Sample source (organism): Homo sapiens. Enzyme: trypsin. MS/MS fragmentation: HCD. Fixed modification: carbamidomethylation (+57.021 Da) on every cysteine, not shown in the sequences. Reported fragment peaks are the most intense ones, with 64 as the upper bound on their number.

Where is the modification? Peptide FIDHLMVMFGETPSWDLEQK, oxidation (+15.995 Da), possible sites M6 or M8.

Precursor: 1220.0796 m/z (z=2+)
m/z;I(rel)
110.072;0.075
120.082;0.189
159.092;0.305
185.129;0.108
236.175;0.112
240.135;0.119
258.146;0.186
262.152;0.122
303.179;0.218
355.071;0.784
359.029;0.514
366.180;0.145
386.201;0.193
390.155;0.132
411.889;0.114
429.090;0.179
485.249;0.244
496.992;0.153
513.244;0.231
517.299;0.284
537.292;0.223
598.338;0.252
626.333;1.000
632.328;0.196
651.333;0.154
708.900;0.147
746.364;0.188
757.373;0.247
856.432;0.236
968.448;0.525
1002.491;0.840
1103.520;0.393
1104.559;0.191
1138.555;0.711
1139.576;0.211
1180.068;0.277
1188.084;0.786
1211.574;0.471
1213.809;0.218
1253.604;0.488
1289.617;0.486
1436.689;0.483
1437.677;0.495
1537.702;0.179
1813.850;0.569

Answer: M8 (FIDHLMVM(+15.99)FGETPSWDLEQK). Fits M8, not M6: b6 at 757.373 and b7 at 856.432.

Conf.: firm, 99%
Peak labels: {"y4": 517.299, "y5": 632.328, "y8": 1002.491, "y9": 1103.520, "y11": 1289.617, "y12": 1436.689, "b4": 513.244, "b5": 626.333, "b6": 757.373, "b7": 856.432, "b12": 1437.677, "y2-NH3": 258.146, "y3-H2O": 386.201, "a4": 485.249, "a5": 598.338, "precursor-CH4SO^2+": 1188.084, "precursor-NH3^2+": 1211.574, "int IDH": 366.180, "immonium H": 110.072, "immonium F": 120.082, "immonium W": 159.092}